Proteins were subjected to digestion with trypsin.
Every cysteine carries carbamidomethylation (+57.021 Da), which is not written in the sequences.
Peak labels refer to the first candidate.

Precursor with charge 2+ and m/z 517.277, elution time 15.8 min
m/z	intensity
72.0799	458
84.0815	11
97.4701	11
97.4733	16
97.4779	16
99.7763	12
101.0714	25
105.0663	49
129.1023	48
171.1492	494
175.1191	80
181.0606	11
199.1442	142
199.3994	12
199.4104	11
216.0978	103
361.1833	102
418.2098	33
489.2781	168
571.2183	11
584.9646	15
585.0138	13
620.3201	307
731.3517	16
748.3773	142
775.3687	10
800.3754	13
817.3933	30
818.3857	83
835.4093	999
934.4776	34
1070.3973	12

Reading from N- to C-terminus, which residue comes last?
It is arginine (R).

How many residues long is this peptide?
Length: 9 residues.

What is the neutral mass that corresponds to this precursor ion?
Taking the proton mass 1.00728 off the m/z and then multiplying by 2 gives 1032.539 Da.

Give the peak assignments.
Imm-V at 72.08, Imm-K-NH3 at 84.08, Imm-Q at 101.07, a2+ at 171.15, y1+ at 175.12, b2+ at 199.14, internal SQ at 216.10, y3+ at 361.18, y7++ at 418.21, y4+ at 489.28, y5+ at 620.32, y6-NH3+ at 731.35, y6+ at 748.38, y7-H2O+ at 817.39, y7-NH3+ at 818.39, y7+ at 835.41, y8+ at 934.48

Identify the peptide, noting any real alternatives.
* VVSQMKGER [0.99]

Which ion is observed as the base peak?
m/z 835.4093, ion y7+, the last 7 residues (SQMKGER), charge 1+.

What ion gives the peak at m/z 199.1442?
m/z 199.1442 = b2+; the first 2 residues (VV), charge 1+.